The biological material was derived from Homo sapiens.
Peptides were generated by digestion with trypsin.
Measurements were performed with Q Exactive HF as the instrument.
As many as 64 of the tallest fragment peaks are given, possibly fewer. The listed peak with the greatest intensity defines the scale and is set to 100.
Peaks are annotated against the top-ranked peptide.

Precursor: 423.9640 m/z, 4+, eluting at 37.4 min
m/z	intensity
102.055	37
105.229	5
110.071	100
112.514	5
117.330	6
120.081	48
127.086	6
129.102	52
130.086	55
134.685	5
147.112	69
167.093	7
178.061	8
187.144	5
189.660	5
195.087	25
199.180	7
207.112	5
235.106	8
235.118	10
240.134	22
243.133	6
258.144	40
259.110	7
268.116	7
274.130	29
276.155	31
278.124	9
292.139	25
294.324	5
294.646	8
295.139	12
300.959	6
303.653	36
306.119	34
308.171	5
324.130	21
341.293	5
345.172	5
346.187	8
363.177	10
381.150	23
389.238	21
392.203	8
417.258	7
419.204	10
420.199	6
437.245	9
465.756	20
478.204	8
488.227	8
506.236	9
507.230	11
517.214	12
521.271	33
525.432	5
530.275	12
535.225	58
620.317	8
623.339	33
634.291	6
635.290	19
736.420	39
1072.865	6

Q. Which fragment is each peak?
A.
mz,ion
102.055,E immonium
110.071,H immonium
120.081,F immonium
127.086,a2
129.102,y1-H2O
130.086,y1-NH3
147.112,y1
167.093,internal GH-CO
195.087,internal GH
207.112,internal SF-CO
235.106,internal SF
235.118,internal PH
243.133,internal LE
258.144,y2-H2O
259.110,b6-H2O++
268.116,b6++
274.130,b3-H2O
276.155,y2
292.139,b3
306.119,internal EGH-H2O
308.171,internal GHL
324.130,internal EGH
363.177,b4
381.150,internal HAGD
389.238,y3
392.203,a5
420.199,b5
437.245,y7++
465.756,y8++
478.204,internal PHAGD
507.230,a6
517.214,b6-H2O
521.271,y9-H2O++
530.275,y9++
535.225,b6
623.339,y5
634.291,b7
736.420,y6

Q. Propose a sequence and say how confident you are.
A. GPHAGDVEGHLSFLEK (0.99)

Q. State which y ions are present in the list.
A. y1, y2, y3, y5, y6, y7, y8 and y9.

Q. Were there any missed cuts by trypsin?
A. Zero missed sites.

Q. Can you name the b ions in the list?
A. b3, b4, b5, b6 and b7.

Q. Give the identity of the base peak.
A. m/z 110.071 is assigned as H immonium, that is, the immonium ion of histidine.